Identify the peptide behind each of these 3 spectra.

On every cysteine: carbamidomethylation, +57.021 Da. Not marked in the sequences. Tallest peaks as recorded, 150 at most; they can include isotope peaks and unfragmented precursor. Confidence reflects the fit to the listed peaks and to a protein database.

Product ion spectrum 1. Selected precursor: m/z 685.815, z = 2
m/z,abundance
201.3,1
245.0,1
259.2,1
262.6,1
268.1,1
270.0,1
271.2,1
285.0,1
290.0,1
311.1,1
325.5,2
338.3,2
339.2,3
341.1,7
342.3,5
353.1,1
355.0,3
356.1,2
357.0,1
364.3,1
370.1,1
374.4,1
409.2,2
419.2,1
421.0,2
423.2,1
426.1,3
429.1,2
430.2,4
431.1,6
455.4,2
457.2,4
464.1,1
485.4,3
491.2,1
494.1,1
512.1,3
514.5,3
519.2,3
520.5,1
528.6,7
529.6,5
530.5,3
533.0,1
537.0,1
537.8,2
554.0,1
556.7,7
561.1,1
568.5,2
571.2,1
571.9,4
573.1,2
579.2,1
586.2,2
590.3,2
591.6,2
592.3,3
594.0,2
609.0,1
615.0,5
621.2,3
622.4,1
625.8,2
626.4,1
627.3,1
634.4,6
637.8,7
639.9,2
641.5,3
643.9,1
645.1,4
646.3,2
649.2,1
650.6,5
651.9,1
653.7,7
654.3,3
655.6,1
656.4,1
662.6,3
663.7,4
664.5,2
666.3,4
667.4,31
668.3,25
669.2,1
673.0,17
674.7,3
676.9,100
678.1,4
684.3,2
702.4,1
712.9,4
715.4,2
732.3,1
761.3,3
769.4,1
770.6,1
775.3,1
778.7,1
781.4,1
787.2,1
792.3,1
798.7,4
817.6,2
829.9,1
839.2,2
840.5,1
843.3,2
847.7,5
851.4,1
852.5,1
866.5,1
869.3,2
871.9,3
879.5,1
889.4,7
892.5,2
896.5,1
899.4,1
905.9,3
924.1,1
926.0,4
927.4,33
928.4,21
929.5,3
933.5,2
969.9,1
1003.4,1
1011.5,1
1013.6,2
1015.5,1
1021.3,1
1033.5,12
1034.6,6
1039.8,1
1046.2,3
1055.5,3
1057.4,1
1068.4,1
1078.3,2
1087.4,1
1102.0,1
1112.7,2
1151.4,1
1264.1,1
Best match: EEGKPDTFEYR (near certain, 99%)
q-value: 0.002
Peak annotations: b4-H2O (426.1), prec-H2O^2+ (676.9), y5 (715.4), y7 (927.4), y7 13C (928.4), b9 (1033.5), b9 13C (1034.6), y8 (1055.5)

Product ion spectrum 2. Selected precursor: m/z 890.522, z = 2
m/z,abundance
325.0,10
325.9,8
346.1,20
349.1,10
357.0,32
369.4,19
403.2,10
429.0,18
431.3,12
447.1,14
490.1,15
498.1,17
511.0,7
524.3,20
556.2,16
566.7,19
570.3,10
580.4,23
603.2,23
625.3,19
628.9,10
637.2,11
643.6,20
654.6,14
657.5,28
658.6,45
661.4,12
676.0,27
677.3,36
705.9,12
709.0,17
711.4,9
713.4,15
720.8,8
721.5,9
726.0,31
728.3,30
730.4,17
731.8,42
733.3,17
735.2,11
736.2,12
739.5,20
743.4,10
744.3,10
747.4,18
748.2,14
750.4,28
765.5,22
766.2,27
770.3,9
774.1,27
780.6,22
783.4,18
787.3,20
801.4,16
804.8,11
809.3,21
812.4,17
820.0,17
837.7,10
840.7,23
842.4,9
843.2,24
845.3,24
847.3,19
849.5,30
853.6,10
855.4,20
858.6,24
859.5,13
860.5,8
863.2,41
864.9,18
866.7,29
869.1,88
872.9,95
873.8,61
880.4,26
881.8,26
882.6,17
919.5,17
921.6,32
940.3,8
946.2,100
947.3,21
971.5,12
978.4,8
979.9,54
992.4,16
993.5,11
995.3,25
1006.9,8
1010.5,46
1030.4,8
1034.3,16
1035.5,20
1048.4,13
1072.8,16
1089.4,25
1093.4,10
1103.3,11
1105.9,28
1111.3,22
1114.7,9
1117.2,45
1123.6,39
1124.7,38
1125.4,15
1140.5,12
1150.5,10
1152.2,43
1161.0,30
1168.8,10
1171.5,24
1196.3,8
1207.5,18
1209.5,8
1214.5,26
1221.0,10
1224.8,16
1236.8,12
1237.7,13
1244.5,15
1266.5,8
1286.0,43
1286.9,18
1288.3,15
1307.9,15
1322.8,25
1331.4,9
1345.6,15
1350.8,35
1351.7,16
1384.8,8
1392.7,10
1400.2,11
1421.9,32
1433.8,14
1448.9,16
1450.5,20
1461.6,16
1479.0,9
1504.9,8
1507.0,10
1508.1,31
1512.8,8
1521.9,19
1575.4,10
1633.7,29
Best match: IRPIPVGTSSDLLVGQK (very likely, 90%)
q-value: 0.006
Peak annotations: b3-H2O (349.1), y4 (431.3), y6 (657.5), b7 (733.3), b9 (921.6), y9 (946.2), y9 13C (947.3), b11 (1123.6), b16 (1633.7)

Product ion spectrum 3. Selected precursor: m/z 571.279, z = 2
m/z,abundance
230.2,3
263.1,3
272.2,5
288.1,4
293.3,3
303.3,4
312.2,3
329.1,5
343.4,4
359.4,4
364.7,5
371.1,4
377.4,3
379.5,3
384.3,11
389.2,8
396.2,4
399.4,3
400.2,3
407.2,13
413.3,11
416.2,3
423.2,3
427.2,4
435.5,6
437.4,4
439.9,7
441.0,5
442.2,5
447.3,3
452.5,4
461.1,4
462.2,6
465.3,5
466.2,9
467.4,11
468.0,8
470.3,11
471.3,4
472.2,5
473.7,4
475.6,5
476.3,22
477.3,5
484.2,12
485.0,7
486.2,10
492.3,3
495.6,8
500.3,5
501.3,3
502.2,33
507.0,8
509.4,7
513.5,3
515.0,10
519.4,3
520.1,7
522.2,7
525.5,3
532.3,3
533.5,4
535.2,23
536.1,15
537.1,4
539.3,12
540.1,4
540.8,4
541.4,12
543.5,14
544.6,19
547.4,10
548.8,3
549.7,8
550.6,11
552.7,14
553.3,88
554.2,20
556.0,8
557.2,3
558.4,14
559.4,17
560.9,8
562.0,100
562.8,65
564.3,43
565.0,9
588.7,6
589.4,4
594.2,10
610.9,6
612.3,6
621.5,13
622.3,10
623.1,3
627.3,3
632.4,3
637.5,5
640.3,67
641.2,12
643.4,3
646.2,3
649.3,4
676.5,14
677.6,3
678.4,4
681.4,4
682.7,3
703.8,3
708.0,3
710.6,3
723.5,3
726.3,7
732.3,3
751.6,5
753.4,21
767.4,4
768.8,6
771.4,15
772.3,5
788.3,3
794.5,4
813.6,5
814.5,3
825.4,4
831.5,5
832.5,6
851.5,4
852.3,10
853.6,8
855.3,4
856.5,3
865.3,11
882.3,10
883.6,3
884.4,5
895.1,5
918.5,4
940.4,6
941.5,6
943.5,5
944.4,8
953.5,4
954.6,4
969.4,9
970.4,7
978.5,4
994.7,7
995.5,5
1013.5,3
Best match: ATSELSSYQR (near certain, 99%)
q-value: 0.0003
Peak annotations: b4 (389.2), y3 (466.2), b5-H2O (484.2), b5 (502.2), y4 (553.3), y4 13C (554.2), prec-H2O^2+ (562.0), y5 (640.3), y5 13C (641.2), y6 (753.4), y8 (969.4), y8 13C (970.4)

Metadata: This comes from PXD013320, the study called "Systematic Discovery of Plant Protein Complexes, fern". The specimen is from Ceratopteris richardii. Protein cleavage by trypsin. The mass spectrometer used for acquisition was Orbitrap Fusion. Fragment m/z values are accurate only to about 0.5.